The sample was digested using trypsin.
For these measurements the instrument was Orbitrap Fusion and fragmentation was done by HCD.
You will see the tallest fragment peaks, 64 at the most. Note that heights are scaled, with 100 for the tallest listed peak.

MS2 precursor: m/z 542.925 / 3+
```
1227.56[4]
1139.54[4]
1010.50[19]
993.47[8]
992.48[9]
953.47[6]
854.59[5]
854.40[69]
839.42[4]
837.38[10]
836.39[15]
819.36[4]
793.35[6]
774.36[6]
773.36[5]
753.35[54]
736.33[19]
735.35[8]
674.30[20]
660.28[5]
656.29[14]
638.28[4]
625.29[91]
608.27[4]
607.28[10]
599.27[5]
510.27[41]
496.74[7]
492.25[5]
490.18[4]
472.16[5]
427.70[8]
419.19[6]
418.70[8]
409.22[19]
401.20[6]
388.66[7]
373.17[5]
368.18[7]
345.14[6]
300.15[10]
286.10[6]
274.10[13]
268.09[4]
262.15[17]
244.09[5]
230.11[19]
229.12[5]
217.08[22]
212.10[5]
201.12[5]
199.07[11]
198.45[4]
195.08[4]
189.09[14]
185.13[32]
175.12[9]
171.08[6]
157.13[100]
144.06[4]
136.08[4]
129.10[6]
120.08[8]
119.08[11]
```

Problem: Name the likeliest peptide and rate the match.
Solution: ALDTSEGVTQDTFSR
Certainty: confident, 99%

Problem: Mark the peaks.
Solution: immonium F at 120.08 | a2 at 157.13 | internal TS-H2O at 171.08 | y1 at 175.12 | b2 at 185.13 | internal TS at 189.09 | internal DT-H2O at 199.07 | internal VT at 201.12 | internal TQ-H2O at 212.10 | internal DT at 217.08 | internal LD at 229.12 | internal TQ at 230.11 | internal QD at 244.09 | y2 at 262.15 | internal SEG at 274.10 | b3 at 300.15 | internal TQD at 345.14 | y6-H2O(2+) at 368.18 | internal SEGV at 373.17 | b4 at 401.20 | y3 at 409.22 | y7-H2O(2+) at 418.70 | y7-NH3(2+) at 419.19 | y7(2+) at 427.70 | y4-H2O at 492.25 | y9-H2O(2+) at 496.74 | y4 at 510.27 | b6-H2O at 599.27 | y5-H2O at 607.28 | y5-NH3 at 608.27 | y5 at 625.29 | b7-H2O at 656.29 | b7 at 674.30 | y6-H2O at 735.35 | y6-NH3 at 736.33 | y6 at 753.35 | b8 at 773.36 | y7-H2O at 836.39 | y7-NH3 at 837.38 | y7 at 854.40 | y8 at 953.47 | y9-H2O at 992.48 | y9-NH3 at 993.47 | y9 at 1010.50 | y10 at 1139.54

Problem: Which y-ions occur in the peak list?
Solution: y1, y2, y3, y4, y5, y6, y7, y8, y9 and y10.

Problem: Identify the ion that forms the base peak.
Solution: For m/z 157.13, the assignment is a2: the first 2 residues (AL), charge 1+, minus CO.